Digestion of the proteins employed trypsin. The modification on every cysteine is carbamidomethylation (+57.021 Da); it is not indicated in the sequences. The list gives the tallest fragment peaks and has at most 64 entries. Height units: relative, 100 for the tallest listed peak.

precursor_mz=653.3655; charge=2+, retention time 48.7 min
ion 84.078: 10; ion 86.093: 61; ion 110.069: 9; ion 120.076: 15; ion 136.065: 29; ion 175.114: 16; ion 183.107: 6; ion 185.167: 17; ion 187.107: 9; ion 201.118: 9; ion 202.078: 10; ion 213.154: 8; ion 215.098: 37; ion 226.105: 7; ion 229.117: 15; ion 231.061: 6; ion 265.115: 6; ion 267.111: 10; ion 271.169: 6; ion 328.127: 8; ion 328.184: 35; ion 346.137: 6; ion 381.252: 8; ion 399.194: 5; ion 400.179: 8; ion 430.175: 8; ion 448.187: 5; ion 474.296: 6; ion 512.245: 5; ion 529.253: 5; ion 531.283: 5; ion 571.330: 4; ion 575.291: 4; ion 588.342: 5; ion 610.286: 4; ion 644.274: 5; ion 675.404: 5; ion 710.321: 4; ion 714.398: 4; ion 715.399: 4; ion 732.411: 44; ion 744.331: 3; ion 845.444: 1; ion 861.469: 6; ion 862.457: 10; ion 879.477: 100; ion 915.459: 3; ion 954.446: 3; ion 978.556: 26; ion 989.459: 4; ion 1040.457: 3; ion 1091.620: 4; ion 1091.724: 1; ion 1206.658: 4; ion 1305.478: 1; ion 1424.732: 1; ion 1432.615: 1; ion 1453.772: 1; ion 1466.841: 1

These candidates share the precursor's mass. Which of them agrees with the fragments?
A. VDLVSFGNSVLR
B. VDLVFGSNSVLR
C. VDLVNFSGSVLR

Choose B, VDLVFGSNSVLR. Matched b and y ions stand at 9 for A, 11 for B and 8 for C.

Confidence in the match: 0.99
Annotation: y1 at 175.114, a2 at 187.107, int(SN) at 202.078, b2 at 215.098, int(DL) at 229.117, y2-NH3 at 271.169, b3 at 328.184, int(GSNS) at 346.137, y4 at 474.296, y5-NH3 at 571.330, y5 at 588.342, y6 at 675.404, y7-H2O at 714.398, y7-NH3 at 715.399, y7 at 732.411, y8-H2O at 861.469, y8-NH3 at 862.457, y8 at 879.477, y9 at 978.556, y10 at 1091.620, y11 at 1206.658